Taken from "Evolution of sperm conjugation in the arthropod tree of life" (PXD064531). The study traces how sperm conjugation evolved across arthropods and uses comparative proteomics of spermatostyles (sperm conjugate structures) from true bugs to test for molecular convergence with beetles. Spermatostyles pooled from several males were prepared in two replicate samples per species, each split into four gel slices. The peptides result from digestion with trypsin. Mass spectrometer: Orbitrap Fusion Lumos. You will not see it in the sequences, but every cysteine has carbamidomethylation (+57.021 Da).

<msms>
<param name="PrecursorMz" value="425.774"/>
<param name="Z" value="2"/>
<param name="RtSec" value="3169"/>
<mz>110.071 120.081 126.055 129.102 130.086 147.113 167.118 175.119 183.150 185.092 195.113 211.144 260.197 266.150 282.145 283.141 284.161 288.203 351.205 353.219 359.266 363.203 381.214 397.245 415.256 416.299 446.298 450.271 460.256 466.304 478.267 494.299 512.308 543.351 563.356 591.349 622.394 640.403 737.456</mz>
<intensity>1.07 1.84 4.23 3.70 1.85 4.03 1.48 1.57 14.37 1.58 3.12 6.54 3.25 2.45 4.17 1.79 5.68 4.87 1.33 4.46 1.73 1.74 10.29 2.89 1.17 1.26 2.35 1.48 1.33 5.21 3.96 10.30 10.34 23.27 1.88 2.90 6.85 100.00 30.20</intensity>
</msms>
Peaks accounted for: y1 (147.113), y2 (260.197), y3 (359.266), y4 (446.298), y5 (543.351), y6 (640.403), y7 (737.456), b2 (211.144), b6 (591.349), y1-H2O (129.102), y1-NH3 (130.086), y6-H2O (622.394), a2 (183.150), a6 (563.356), internal PP-CO (167.118), internal PS (185.092), internal PP (195.113), internal PSV-H2O (266.150), internal PPS (282.145), internal PSV (284.161), internal PPSV (381.214), internal PSVL (397.245), internal PPPSV (478.267), internal PPSVL (494.299)
Leading candidate: LPPPSVLK 99%
PTMs: none
Calculated monoisotopic mass: 849.5324 Da
Intensity explained: 85%
Bonds covered: 7 of 7
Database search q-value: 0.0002
Source protein: Uncharacterized protein (g.18179, A0A1B6FYU9)
Measured neutral mass: 849.533 Da
Order taken from the database: none